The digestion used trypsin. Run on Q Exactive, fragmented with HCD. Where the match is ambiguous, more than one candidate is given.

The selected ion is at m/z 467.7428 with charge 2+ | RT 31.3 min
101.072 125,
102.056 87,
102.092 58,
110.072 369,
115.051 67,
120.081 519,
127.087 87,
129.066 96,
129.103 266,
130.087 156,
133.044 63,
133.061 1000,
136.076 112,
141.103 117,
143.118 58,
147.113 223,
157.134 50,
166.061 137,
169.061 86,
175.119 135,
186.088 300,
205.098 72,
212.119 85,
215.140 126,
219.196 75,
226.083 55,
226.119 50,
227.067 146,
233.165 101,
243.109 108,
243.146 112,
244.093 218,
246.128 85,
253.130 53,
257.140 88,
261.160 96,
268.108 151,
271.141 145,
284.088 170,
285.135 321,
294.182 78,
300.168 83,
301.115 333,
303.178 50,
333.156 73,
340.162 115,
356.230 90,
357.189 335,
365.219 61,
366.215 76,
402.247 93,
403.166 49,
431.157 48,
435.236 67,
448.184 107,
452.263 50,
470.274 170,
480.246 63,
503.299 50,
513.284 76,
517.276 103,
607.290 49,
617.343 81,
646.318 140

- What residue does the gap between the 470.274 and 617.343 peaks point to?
  The residue matching the gap of 147.069 is phenylalanine (F), residue mass 147.068.

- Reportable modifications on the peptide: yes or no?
  Yes, it carries a diglycine remnant of ubiquitin on K2.

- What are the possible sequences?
    NK[GG]LFGQN: firm

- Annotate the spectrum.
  [(133.061, "y1"), (120.081, "immonium F"), (357.189, "b2"), (301.115, "y3-NH3"), (244.093, "y2-NH3"), (470.274, "b3"), (101.072, "immonium Q"), (340.162, "b2-NH3"), (243.109, "y2-H2O"), (448.184, "y4-NH3"), (300.168, "b4-H2O 2+"), (617.343, "b4"), (333.156, "int. FGQ"), (115.051, "y1-H2O"), (452.263, "b3-H2O"), (503.299, "int. K[GG]LF")]

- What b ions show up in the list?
  b2, b3 and b4.

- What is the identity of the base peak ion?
  The peak at m/z 133.061 is the ion y1, which here means the last residue (N), charge 1+.

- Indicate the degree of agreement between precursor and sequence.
  We calculate m/z 467.7407, so the error is +4.5 ppm.